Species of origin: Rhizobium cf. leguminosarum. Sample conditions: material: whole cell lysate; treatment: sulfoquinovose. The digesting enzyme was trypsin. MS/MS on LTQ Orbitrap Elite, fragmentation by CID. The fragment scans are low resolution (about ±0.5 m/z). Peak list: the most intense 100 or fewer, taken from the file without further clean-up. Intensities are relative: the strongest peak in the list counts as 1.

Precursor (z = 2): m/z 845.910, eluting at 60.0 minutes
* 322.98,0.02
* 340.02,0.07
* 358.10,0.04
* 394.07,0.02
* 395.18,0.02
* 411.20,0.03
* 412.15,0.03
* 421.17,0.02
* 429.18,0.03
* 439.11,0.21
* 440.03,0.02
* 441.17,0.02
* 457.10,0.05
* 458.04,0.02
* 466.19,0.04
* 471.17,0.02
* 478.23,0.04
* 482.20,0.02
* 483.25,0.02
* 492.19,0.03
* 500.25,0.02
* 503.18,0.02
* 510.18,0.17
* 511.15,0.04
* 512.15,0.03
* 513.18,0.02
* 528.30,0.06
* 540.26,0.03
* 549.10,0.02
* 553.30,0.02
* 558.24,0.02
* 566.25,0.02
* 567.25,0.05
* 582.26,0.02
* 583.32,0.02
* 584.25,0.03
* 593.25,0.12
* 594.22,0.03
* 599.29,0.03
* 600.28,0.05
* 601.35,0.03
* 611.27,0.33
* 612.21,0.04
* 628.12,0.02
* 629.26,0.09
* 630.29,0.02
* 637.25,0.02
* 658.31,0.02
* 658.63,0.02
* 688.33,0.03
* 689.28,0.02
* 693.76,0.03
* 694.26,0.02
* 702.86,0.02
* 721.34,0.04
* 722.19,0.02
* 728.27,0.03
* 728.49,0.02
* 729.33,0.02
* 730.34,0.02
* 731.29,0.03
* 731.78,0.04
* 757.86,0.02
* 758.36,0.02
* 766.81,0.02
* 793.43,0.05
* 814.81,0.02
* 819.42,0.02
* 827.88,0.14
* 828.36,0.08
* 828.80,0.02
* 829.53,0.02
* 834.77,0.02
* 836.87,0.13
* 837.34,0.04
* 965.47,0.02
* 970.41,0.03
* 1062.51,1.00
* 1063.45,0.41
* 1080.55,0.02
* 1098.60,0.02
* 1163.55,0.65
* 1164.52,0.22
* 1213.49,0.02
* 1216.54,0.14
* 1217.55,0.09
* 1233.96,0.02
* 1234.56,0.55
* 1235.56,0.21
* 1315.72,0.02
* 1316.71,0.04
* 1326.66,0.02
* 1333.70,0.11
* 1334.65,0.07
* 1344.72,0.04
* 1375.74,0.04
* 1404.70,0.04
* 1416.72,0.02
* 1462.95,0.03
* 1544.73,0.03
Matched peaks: 358.10 b5, 429.18 a6, 439.11 b6-H2O, 440.03 b6-H2O 13C, 457.10 b6, 458.04 b6 13C, 478.23 y4, 500.25 a7, 510.18 b7-H2O, 511.15 b7-H2O 13C, 528.30 b7, 593.25 y5, 594.22 y5 13C, 611.27 b8-H2O, 612.21 b8-H2O 13C, 629.26 b8, 630.29 b8 13C, 721.34 y6, 722.19 y6 13C, 836.87 p-H2O^2+, 970.41 b11, 1062.51 y9, 1063.45 y9 13C, 1098.60 b12, 1163.55 y10, 1164.52 y10 13C, 1216.54 y11-H2O, 1234.56 y11, 1235.56 y11 13C, 1315.72 y12-H2O, 1333.70 y12, 1334.65 y12 13C, 1344.72 b14, 1404.70 y13, 1544.73 b16
ID: GTGAAVATPMLQDMAEK, 99%
Modified residues: none | Chemical formula: C70H119N19O25S2 | Calculated monoisotopic mass: 1689.8066 Da | Intensity explained: 73% | Bond coverage: 10 of 16 | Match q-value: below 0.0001 | Residues whose order the peaks leave open: G1-A4, P9-L11, A15-E16